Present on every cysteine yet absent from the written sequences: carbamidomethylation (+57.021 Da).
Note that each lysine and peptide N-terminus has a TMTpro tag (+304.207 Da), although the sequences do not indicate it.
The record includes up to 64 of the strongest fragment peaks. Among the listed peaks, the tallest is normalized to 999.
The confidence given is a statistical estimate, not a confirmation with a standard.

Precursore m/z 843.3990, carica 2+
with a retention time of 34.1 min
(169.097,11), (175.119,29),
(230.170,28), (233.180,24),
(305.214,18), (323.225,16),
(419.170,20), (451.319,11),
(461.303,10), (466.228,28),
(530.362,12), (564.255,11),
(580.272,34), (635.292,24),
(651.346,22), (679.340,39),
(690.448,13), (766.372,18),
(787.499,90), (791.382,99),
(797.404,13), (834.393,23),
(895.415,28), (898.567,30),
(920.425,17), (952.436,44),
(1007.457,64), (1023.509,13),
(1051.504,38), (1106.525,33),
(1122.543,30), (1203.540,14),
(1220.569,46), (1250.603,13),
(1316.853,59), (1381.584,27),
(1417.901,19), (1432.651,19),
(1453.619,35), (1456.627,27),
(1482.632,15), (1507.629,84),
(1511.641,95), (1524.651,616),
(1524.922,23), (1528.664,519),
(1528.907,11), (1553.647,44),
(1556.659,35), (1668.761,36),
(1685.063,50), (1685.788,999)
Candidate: CN[Deamidated]VSEGVAQCTR - 0.99
Modified residues: deamidation on N2
Formula: C60[13C]7H113N19[15N]2O25S2
Mass error: +0.1 ppm
Share of listed intensity explained: 44%
Stretches of unproven order: C1-N2, C10-T11
Peak labels: [(175.119, "y1"), (305.214, "tag ion"), (419.170, "y3-NH3"), (564.255, "y4"), (580.272, "b2"), (635.292, "y5"), (651.346, "a3"), (679.340, "b3"), (766.372, "b4"), (791.382, "y7"), (834.393, "prec-H2O 2+"), (895.415, "b5"), (920.425, "y8"), (952.436, "b6"), (1007.457, "y9"), (1023.509, "a7"), (1051.504, "b7"), (1106.525, "y10"), (1122.543, "b8"), (1203.540, "y11-H2O"), (1250.603, "b9"), (1685.788, "prec")]

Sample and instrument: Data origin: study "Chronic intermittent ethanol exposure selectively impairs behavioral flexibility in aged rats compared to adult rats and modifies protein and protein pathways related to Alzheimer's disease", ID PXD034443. Sample source (organism): Rattus norvegicus. The proteins were cleaved with trypsin. Mass spectrometer used: Q Exactive HF.